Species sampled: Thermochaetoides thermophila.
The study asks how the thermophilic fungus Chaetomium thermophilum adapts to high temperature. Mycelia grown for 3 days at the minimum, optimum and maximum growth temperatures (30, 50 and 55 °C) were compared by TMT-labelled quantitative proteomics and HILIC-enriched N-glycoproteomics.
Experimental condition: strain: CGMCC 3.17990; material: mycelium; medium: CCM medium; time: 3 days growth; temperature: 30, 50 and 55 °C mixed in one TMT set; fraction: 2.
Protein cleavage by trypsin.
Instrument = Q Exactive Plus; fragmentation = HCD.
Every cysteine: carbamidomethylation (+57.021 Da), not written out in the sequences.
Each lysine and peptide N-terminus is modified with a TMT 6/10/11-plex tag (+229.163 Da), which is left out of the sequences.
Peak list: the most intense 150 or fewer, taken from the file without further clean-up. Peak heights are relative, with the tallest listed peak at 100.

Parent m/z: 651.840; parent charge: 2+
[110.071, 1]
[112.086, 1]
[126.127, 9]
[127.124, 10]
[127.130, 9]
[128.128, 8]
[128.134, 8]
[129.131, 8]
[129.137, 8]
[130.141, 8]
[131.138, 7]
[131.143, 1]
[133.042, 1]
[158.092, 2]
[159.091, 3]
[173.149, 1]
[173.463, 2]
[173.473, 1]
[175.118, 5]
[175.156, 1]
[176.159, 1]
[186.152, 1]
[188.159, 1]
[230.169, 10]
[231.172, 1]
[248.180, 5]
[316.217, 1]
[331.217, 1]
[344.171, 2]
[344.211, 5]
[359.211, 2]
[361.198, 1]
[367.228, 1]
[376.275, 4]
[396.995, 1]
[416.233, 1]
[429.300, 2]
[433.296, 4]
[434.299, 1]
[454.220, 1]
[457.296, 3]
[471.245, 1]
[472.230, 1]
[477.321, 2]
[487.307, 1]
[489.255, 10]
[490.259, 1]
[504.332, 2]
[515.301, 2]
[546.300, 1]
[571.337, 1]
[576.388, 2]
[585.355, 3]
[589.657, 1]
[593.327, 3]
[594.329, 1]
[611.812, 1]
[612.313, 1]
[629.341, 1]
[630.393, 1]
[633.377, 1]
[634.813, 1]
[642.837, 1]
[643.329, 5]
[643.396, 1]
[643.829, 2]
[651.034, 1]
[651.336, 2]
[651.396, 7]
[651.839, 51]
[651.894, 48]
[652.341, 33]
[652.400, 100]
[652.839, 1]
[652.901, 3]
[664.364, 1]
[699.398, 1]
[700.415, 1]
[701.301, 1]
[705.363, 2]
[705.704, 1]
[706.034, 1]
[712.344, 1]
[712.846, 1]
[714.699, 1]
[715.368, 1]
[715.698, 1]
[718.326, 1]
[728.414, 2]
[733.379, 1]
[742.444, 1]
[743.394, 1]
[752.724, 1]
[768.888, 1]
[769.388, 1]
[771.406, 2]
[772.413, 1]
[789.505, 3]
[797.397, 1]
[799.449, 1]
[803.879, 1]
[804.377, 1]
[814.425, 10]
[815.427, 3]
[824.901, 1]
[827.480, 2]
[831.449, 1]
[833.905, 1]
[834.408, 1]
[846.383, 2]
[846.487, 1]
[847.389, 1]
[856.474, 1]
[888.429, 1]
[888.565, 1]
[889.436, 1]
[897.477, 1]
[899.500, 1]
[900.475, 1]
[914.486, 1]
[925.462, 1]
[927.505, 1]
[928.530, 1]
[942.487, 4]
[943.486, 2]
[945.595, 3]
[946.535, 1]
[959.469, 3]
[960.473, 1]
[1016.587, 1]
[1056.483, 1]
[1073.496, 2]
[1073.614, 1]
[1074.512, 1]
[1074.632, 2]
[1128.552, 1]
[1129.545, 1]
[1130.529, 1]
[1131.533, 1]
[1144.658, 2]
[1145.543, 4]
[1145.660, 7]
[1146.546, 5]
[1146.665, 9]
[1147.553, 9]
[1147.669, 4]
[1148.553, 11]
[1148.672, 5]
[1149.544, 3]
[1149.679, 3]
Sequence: NLQNDQWR
Reliability: near certain, 99%
PTMs: only the fixed ones
Formula: C53[13C]4H88N17[15N]O17
Source protein: Ubiquitin carboxyl-terminal hydrolase-like protein (CTHT_0026420, G0S6J3)
Residues: 182-189
Protein's organism: Chaetomium thermophilum
Observed mass: 1301.665 Da
Order not shown by the fragments: none
Identified fragments: immonium R-NH3 (112.086), reporter ion (126.127), reporter ion (127.124), reporter ion (127.130), reporter ion (128.128), reporter ion (128.134), reporter ion (129.131), reporter ion (129.137), reporter ion (130.141), reporter ion (131.138), reporter ion (131.143), y1-NH3 (158.092), immonium W (159.091), y1 (175.118), tag ion (230.169), tag ion 13C (231.172), a1 (316.217), y2-NH3 (344.171), b1 (344.211), y2 (361.198), a2 (429.300), b2 (457.296), y3-H2O (471.245), y3-NH3 (472.230), y3 (489.255), y3 13C (490.259), b3 (585.355), p-H2O++ (642.837), p-NH3++ (643.329), p-NH3++ 13C (643.829), p++ (651.839), p++ 13C (652.341), p++ 13C2 (652.839), b4 (699.398), y5-NH3 (701.301), y5 (718.326), b5-NH3 (797.397), b5 (814.425), b5 13C (815.427), y6 (846.383), y6 13C (847.389), a6 (914.486), b6-NH3 (925.462), b6 (942.487), b6 13C (943.486), y7 (959.469), y7 13C (960.473), b7 (1128.552)
Looks chimeric with: EGVGGVVTK/2 at m/z 652.40, with y1 (376.275), b2 (416.233), y2 (477.321), b3 (515.301), y3 (576.388), b5 (629.341), b6 (728.414), y6 (789.505), b7 (827.480), y7 (888.565), b8 (928.530), y8 (945.595)